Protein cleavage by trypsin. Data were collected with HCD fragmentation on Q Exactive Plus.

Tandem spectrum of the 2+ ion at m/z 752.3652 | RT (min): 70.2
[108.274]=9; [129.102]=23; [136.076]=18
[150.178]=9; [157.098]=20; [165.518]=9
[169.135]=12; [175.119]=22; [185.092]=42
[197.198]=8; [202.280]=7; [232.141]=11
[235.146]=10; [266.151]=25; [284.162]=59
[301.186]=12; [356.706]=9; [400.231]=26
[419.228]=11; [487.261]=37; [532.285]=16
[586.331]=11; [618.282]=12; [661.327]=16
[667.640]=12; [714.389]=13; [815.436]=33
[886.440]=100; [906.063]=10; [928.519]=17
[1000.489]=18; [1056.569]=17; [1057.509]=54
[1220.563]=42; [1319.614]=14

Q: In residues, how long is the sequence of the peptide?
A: Peptide length = 14 residues.

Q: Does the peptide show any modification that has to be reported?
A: No.

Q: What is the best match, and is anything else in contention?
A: {"SPVYGNPQETAQGR": "very high"}

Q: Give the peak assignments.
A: 175.12 y1, 232.14 y2, 532.29 y5, 661.33 y6, 886.44 y8, 1000.49 y9, 1057.51 y10, 1220.56 y11, 185.09 b2, 284.16 b3, 618.28 b6, 266.15 b3-H2O, 157.10 a2, 136.08 imm. Y